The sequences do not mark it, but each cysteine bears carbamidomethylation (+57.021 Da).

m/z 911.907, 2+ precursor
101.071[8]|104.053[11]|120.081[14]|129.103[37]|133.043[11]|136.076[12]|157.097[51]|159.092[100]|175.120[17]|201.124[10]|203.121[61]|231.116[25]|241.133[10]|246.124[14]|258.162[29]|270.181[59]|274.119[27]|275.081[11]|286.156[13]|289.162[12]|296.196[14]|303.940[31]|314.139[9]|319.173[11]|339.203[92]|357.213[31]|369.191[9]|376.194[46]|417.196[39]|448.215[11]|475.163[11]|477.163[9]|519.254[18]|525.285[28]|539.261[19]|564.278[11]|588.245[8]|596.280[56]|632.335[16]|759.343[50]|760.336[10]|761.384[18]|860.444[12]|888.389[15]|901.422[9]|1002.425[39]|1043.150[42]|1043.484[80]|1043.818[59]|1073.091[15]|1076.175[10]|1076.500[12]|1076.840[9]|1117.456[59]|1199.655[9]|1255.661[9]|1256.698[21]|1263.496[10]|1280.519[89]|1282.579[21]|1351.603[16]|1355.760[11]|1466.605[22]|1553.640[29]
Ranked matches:
#1 (+43.01)-LISWYDNEYGYSNR: 90%
Modifications: carbamylation on the N-terminus; Chemical formula: C82H111N21O27; Intensity explained: 55%; Residues the ladder does not order: none
Peak labels: Imm-W 159.092, b(3)-18 339.203, y(10) 1280.519, b(2) 270.181, y(9) 1117.456, y(5) 596.280, b(1) 157.097, y(6) 759.343, y(3) 376.194, y(8) 1002.425, a(1) 129.103, b(3) 357.213, y(12) 1553.640, b(4)-18 525.285, internal SW 274.119, y(11) 1466.605, y(4) 539.261, y(1) 175.120, y(7) 888.389, internal SW-28 246.124, y(2) 289.162, Imm-Y 136.076, y(10)-17 1263.496, internal IS 201.124

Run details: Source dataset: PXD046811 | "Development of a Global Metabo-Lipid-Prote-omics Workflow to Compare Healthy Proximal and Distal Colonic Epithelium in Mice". Material from Mus musculus was analysed. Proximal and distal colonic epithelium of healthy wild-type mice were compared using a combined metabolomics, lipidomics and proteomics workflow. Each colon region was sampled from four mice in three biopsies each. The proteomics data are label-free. Recorded for this sample: genotype: wild type; health: healthy. The proteins were cleaved with trypsin. The spectra come from Q Exactive HF-X, and fragmentation was by HCD.